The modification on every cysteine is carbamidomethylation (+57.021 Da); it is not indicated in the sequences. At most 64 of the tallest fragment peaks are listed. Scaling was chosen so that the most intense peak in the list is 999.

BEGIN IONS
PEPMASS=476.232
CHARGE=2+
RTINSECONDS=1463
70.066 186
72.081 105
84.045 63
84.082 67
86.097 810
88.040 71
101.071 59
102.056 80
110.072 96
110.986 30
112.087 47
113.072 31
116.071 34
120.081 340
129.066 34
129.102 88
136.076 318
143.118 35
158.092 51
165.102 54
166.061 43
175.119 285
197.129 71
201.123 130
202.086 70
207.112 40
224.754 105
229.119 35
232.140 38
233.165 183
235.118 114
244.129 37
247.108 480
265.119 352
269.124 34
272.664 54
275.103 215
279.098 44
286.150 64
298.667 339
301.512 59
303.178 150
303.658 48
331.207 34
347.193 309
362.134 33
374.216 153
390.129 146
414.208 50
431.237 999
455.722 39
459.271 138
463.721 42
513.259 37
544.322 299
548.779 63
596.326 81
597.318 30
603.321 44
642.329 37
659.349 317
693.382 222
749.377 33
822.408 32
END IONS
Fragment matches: E-H2O immonium = 84.045; L/I immonium = 86.097; D immonium = 88.040; Q immonium = 101.071; a1 = 102.056; R-NH3 immonium = 112.087; int. GA = 129.066; Y immonium = 136.076; y1-NH3 = 158.092; y1 = 175.119; int. DL-CO = 201.123; int. DL = 229.119; a2 = 265.119; y5^2+ = 272.664; b2-H2O = 275.103; int. YD = 279.098; y2-NH3 = 286.150; y2 = 303.178; y3 = 374.216; b3-H2O = 390.129; y4-NH3 = 414.208; y4 = 431.237; y5 = 544.322; y6 = 659.349; y7 = 822.408
Rank 1: EYDLGAQR
Est. probability: 0.99
Other contenders: none found
Mods: none
Elemental formula: C40H62N12O15
Share of listed intensity explained: 56%
Measured neutral mass: 950.449 Da
Order not shown by the fragments: none

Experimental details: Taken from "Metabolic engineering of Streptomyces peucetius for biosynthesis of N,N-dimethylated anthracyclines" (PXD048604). The material is from Streptomyces peucetius subsp. caesius. Digestion: trypsin. Note that the data were acquired on Q Exactive HF with HCD fragmentation.